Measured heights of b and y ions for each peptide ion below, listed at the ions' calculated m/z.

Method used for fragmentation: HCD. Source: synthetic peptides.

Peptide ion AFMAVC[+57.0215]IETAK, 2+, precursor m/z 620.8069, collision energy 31
1094.501,10 b10
1022.501,49 y9
891.460,22 y8
820.423,84 y7
793.374,1 b7
721.355,26 y6
561.324,7 y5
448.240,7 y4
410.715,23 y7++
350.153,31 b3
319.198,7 y3
281.166,8 y5++
219.113,100 b2
218.150,6 y2
147.113,64 y1

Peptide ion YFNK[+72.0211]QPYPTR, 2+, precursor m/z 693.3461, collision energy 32
1222.621,7 y9
1110.526,1 b8
1075.553,34 y8
961.510,17 y7
761.394,18 y6
753.357,2 b5
633.336,100 y5
625.298,13 b4
611.814,1 y9++
606.290,2 b9++
536.283,8 y4
507.240,1 b7++
425.182,10 b3
381.201,1 y6++
373.219,30 y3
311.139,19 b2
276.167,2 y2
175.119,24 y1

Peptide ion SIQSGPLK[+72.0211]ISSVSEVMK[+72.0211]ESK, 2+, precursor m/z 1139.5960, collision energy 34
1805.957,15 y15
1595.820,20 y13
1395.704,98 y12
1282.620,100 y11
1195.588,27 y10
1108.555,23 y9
1009.487,53 y8
922.455,10 y7
793.412,26 y6
694.344,64 y5
683.372,10 b7
570.288,8 b6
563.304,47 y4
363.187,16 y3
329.182,14 b3
234.145,23 y2
201.123,24 b2
147.113,26 y1

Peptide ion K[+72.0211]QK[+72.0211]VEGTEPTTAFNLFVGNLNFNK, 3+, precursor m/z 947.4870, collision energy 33
1796.933,2 y16
1699.880,1 y15
1675.817,1 b14
1598.833,3 y14
1561.774,1 b13
1497.785,6 y13
1426.748,16 y12
1414.706,5 b12
1343.669,2 b11
1290.653,3 b22++
1279.679,26 y11
1256.640,1 y22++
1242.621,5 b10
1165.636,26 y10
1141.573,1 b9
1103.555,1 b19++
1052.552,77 y9
1046.533,11 b18++
1044.521,85 b8
915.478,19 b7
905.484,66 y8
898.970,1 y16++
894.954,8 b15++
838.412,1 b14++
814.430,8 b6
806.416,100 y7
781.391,3 b13++
757.409,28 b5
749.396,19 y13++
749.394,19 y6
707.857,2 b12++
672.338,2 b11++
635.351,15 y5
628.366,46 b4
621.814,2 b10++
571.290,2 b9++
529.298,72 b3
522.764,2 b8++
522.267,42 y4
458.243,4 b7++
453.246,2 y8++
408.224,24 y3
407.719,1 b6++
379.208,1 b5++
375.201,19 y6++
329.182,47 b2
318.179,1 y5++
314.687,1 b4++
261.156,31 y2
147.113,8 y1
131.081,1 y2++

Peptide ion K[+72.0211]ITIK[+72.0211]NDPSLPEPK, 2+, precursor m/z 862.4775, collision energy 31
1523.832,3 y13
1410.747,48 y12
1309.700,11 y11
1196.616,30 y10
1141.610,2 b9
996.500,27 y9
957.525,2 b7
882.457,13 y8
842.498,1 b6
789.425,5 b13++
767.430,100 y7
728.455,2 b5
676.377,1 b11++
670.377,3 y6
598.812,3 y10++
583.345,12 y5
571.309,10 b9++
528.339,11 b4
479.266,2 b7++
470.261,69 y4
441.732,1 y8++
415.255,63 b3
373.208,9 y3
314.207,58 b2
244.166,65 y2
147.113,22 y1

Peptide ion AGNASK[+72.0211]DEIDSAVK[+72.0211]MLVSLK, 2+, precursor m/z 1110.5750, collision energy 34
1907.004,11 y16
1619.856,55 y14
1504.829,29 y13
1375.786,37 y12
1330.612,16 b13
1262.702,89 y11
1147.676,47 y10
1060.643,15 y9
989.606,31 y8
890.538,55 y7
845.364,15 b8
716.321,15 b7
690.422,55 y6
601.294,18 b6
559.381,63 y5
446.297,62 y4
401.178,11 b5
347.229,100 y3
314.146,44 b4
260.197,22 y2
243.109,98 b3
147.113,54 y1
129.066,11 b2

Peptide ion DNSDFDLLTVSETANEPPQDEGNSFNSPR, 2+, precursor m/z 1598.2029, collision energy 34
1859.815,3 y17
1758.768,6 y16
1687.731,7 y15
1573.688,7 y14
1444.645,100 y13
1347.592,10 y12
1250.540,2 y11
1122.481,7 y10
1120.516,2 b10
1021.447,4 b9
1007.454,26 y9
920.400,8 b8
878.411,17 y8
821.390,3 y7
807.316,16 b7
707.347,12 y6
694.231,12 b6
620.315,6 y5
579.205,9 b5
473.247,8 y4
432.136,9 b4
359.204,13 y3
317.109,5 b3
272.172,15 y2
230.077,5 b2
175.119,5 y1

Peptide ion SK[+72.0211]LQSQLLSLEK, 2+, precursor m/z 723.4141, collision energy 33
1158.673,61 y10
1045.589,40 y9
917.530,47 y8
857.473,1 b7
830.498,8 y7
702.440,13 y6
589.356,17 y5
529.298,4 b4
476.271,39 y4
429.240,2 b7++
401.239,34 b3
389.239,8 y3
288.155,100 b2
276.155,10 y2
147.113,23 y1

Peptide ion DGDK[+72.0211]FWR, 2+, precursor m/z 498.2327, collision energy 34
880.431,7 y6
823.410,28 y5
708.383,52 y4
508.267,100 y3
488.199,4 b4
440.719,1 y6++
412.208,2 y5++
361.198,72 y2
354.695,9 y4++
288.083,9 b3
175.119,49 y1
173.056,20 b2

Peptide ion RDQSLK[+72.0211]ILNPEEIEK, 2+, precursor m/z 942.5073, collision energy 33
1737.902,9 b14
1608.859,11 b13
1495.775,39 b12
1366.733,16 b11
1284.705,1 y10
1140.637,100 b9
1084.589,4 y9
1026.594,39 b8
971.504,6 y8
913.510,33 b7
858.420,11 y7
800.426,28 b6
748.391,4 b12++
744.377,34 y6
683.870,1 b11++
647.325,2 y5
619.349,2 b10++
600.310,8 b5
570.822,3 b9++
518.282,14 y4
513.801,4 b8++
487.226,3 b4
457.259,6 b7++
400.194,2 b3
389.239,19 y3
276.155,23 y2
272.135,8 b2
147.113,18 y1

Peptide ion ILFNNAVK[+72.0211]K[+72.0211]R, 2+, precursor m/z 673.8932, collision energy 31
1233.695,1 y9
1120.611,4 y8
973.543,4 y7
859.500,4 y6
745.457,3 y5
673.367,100 b6
602.330,5 b5
575.351,6 y3
560.809,2 y8++
430.253,1 y6++
375.235,2 y2
373.232,2 y5++
227.175,4 b2
175.119,9 y1

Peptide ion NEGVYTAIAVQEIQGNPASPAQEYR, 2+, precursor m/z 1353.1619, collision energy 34
1786.872,24 y16
1687.829,28 b16
1687.803,28 y15
1317.618,31 y12
1189.560,74 y11
1132.538,39 y10
1018.495,100 y9
850.405,25 y7
763.373,90 y6
563.246,16 b5
400.183,35 b4
338.182,21 y2
301.114,23 b3
244.093,39 b2
175.119,42 y1